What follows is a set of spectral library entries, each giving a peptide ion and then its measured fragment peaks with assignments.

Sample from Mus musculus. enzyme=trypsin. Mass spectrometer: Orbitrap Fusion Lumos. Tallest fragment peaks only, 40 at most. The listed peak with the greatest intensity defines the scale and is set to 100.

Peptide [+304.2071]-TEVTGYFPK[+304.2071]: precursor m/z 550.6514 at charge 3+
110.071 (2) 119.049 (2) 120.080 (35) [F immonium] 136.075 (45) [Y immonium] 159.076 (1) [internal-TG] 183.112 (1) 193.097 (3) 230.170 (7)
232.176 (2) 283.144 (1) 305.214 (8) [tag ion] 388.287 (6) 406.262 (7) [b1] 418.254 (1) 450.317 (1) 451.319 (38) [y1]
461.304 (1) 507.309 (3) [a2] 517.293 (3) [b2-H2O] 534.301 (2) 535.304 (33) [b2] 547.370 (3) 548.372 (100) [y2] 588.367 (1)
606.377 (5) [a3] 616.362 (1) [b3-H2O] 634.372 (17) [b3] 691.393 (1) 695.440 (4) [y3] 699.398 (1) 717.409 (14) [b4-H2O] 735.420 (14) [b4]
746.436 (1) 748.415 (4) 764.446 (2) [a5] 774.430 (11) [b5-H2O] 791.439 (2) 792.441 (57) [b5] 927.508 (16) [a6] 955.503 (16) [b6]
Reliability: 99%

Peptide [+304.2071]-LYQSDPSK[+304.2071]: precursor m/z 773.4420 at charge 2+
110.071 (22) 136.075 (24) [Y immonium] 158.092 (13) 175.118 (38) 181.097 (12) 230.170 (58) 232.176 (11) 235.100 (22)
236.103 (44) 242.130 (12) 243.127 (12) 289.161 (15) 305.214 (59) [tag ion] 308.144 (80) 314.164 (25) 321.155 (14)
323.224 (18) 373.203 (64) 376.214 (20) 376.251 (19) 383.188 (20) 390.303 (33) [a1] 392.192 (12) 401.199 (97)
405.212 (29) 413.198 (16) 418.298 (57) [b1] 451.319 (46) [y1] 476.244 (17) 566.293 (59) 569.300 (34) 581.361 (21) [b2]
635.404 (100) [y3] 655.389 (13) 709.417 (12) [b3] 911.478 (44) [b5] 1388.625 (15) 1389.630 (32) 1390.755 (19) 1392.637 (60)
Reliability: 99%

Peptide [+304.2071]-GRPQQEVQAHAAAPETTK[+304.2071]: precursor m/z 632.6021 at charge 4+
110.071 (42) [H immonium] 136.075 (4) 175.118 (10) 181.108 (4) 199.107 (5) [internal-PE-CO] 226.118 (4) [internal-PQ] 227.102 (5) [internal-PE] 230.169 (12)
232.176 (4) 248.193 (3) 254.149 (20) 305.213 (12) [tag ion] 323.224 (7) 376.286 (5) 388.287 (4) 404.282 (16)
431.253 (3) [y5-H2O²⁺] 451.319 (28) [y1] 457.250 (21) 552.366 (10) [y2] 653.413 (12) [y3] 704.392 (6) 782.455 (5) [y4] 810.429 (5)
879.508 (16) [y5] 968.570 (10) 1000.546 (12) [b6] 1099.615 (17) [b7] 1108.579 (12) 1110.575 (6) 1111.559 (5) 1142.586 (8)
1199.677 (10) [a8] 1227.673 (76) [b8] 1264.766 (16) 1270.714 (16) [a9] 1298.710 (100) [b9] 1407.774 (22) [a10] 1435.769 (29) [b10] 1506.808 (9) [b11]
Reliability: 99%

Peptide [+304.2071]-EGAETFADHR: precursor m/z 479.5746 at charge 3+
110.071 (14) [H immonium] 120.081 (43) [F immonium] 156.077 (3) 158.092 (6) [y1-NH3] 175.119 (39) [y1] 213.087 (3) 221.128 (10) 230.170 (5)
252.145 (5) 253.093 (4) [internal-DH] 277.141 (4) 294.167 (9) [y2-H2O] 295.151 (7) [y2-NH3] 305.214 (7) [tag ion] 312.178 (100) [y2] 406.262 (9) [a1]
410.178 (3) [y3-NH3] 427.204 (7) [y3] 434.257 (21) [b1] 451.319 (3) 477.299 (9) 491.278 (52) [b2] 498.241 (17) [y4] 507.310 (4)
534.320 (24) [a3] 562.315 (43) [b3] 590.288 (3) 590.383 (3) 645.310 (13) [y5] 663.363 (9) [a4] 691.357 (27) [b4] 746.357 (9) [y6]
774.394 (7) [b5-H2O] 785.389 (3) 792.404 (6) [b5] 798.397 (3) 800.405 (4) 801.409 (7) 802.412 (15) 957.532 (6)
Reliability: 99%

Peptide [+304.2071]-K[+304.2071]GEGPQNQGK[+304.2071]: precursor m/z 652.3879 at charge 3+
230.170 (79) 232.176 (14) 305.214 (54) [tag ion] 388.287 (32) 451.319 (37) [y1] 508.341 (72) [y2] 582.396 (24) 619.372 (20) [y3-NH3]
636.401 (29) [y3] 709.521 (14) [a1] 737.516 (30) [b1] 739.462 (14) 750.442 (36) [y4] 768.460 (25) 825.480 (22) 895.585 (18) [a3]
923.580 (43) [b3] 975.552 (18) [y6] 980.601 (45) [b4] 1032.575 (37) [y7] 1048.586 (27) 1063.520 (35) 1147.633 (15) 1164.633 (42)
1205.714 (23) [b6] 1218.638 (29) [y9] 1291.689 (23) 1319.756 (23) [b7] 1495.818 (14) 1569.858 (27) 1610.863 (19) 1617.853 (14)
1623.873 (27) 1627.881 (56) 1635.876 (31) 1640.893 (77) 1644.906 (85) 1782.000 (32) 1795.011 (13) 1799.025 (100)
Reliability: 99%